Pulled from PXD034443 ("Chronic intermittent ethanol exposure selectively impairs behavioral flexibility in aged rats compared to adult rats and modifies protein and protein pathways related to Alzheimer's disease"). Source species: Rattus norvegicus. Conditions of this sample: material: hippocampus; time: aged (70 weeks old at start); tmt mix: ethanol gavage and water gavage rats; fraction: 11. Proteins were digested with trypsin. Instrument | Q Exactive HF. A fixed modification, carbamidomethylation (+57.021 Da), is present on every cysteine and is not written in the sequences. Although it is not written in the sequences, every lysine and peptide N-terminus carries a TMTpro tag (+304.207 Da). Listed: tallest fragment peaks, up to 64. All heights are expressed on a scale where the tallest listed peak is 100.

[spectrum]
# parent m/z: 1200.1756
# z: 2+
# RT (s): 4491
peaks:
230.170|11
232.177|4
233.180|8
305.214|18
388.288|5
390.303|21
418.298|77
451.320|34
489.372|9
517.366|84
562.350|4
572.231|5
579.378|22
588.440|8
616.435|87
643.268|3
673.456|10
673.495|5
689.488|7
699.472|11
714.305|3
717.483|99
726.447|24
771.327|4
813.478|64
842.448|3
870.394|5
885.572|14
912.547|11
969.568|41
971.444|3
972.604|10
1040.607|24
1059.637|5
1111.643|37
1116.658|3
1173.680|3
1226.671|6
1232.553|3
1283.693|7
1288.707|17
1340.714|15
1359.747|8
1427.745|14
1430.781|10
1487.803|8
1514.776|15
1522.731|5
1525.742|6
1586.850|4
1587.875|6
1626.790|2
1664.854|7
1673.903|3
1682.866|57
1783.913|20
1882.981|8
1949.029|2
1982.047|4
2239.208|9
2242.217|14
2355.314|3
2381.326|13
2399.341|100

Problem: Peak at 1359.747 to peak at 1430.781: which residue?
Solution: The difference is 71.034, which corresponds to alanine (A), residue mass 71.037.

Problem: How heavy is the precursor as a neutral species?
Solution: The m/z less the proton mass (1.00728), all multiplied by 2, is 2398.337 Da.

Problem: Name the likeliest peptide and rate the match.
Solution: LVVTPASSGGDAAGVSFQK [99%]

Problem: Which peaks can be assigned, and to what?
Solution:
305.214	whole tag
390.303	a1
418.298	b1
451.320	y1
489.372	a2
517.366	b2
562.350	y2-NH3
579.378	y2
588.440	a3
616.435	b3
689.488	a4
699.472	b4-H2O
717.483	b4
726.447	y3
813.478	y4
885.572	b6
912.547	y5
969.568	y6
972.604	b7
1040.607	y7
1059.637	b8
1111.643	y8
1116.658	b9
1173.680	b10
1226.671	y9
1283.693	y10
1288.707	b11
1340.714	y11
1359.747	b12
1427.745	y12
1430.781	b13
1487.803	b14
1514.776	y13
1664.854	y15-H2O
1673.903	b16
1682.866	y15
1783.913	y16
1882.981	y17
1949.029	b18
1982.047	y18
2399.341	prec

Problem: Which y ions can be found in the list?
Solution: y1, y2, y3, y4, y5, y6, y7, y8, y9, y10, y11, y12, y13, y15, y16, y17 and y18.

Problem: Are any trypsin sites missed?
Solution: No missed cleavages.